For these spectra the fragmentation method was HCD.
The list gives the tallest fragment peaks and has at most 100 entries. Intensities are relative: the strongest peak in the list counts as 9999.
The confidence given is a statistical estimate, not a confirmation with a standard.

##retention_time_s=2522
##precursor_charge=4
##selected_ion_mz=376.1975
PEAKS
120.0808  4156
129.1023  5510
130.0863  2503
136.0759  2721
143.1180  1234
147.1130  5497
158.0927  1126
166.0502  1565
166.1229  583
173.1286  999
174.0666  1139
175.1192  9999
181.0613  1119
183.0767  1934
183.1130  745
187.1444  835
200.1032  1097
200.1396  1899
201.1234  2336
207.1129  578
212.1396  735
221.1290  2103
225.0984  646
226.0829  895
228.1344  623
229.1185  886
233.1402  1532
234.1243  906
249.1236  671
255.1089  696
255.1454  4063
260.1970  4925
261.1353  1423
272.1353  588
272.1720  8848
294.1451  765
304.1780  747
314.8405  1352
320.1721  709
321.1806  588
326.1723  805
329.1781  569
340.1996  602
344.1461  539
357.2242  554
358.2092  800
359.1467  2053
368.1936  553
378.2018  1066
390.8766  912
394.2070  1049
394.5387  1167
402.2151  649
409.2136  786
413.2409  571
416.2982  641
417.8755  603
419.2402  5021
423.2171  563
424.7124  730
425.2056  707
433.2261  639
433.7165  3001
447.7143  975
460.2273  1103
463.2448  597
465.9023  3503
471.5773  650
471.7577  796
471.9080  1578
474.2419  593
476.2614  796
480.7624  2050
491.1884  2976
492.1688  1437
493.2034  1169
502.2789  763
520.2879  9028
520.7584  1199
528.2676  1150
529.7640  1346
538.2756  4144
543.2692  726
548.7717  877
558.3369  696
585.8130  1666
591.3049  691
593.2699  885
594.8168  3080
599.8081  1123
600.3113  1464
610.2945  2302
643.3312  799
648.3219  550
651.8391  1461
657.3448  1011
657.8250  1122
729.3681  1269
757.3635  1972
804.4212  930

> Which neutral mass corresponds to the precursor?
That works out to 1500.761 Da: (m/z − 1.00728) × 4.

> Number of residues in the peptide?
A total of 12 residues.

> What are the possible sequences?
{"AQNLDRFHTFPR": 0.99}

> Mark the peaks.
mz,ion
120.0808,F immonium
158.0927,y1-NH3
175.1192,y1
183.0767,b2-NH3
200.1032,b2
200.1396,internal NL-CO
201.1234,internal LD-CO
221.1290,internal TF-CO
228.1344,internal NL
229.1185,internal LD
249.1236,internal TF
255.1454,y2-NH3
272.1353,internal DR
272.1720,y2
304.1780,internal RF
320.1721,y5-H2O 2+
329.1781,y5 2+
402.2151,y3-NH3
419.2402,y3
423.2171,b7 2+
471.7577,y7-H2O 2+
480.7624,y7 2+
502.2789,y4-H2O
520.2879,y4
529.7640,y8-NH3 2+
538.2756,y8 2+
585.8130,y9-H2O 2+
594.8168,y9 2+
643.3312,y10-NH3 2+
651.8391,y10 2+
657.3448,y5
804.4212,y6

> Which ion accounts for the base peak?
The ion y1 accounts for m/z 175.1192: the last residue (R), charge 1+.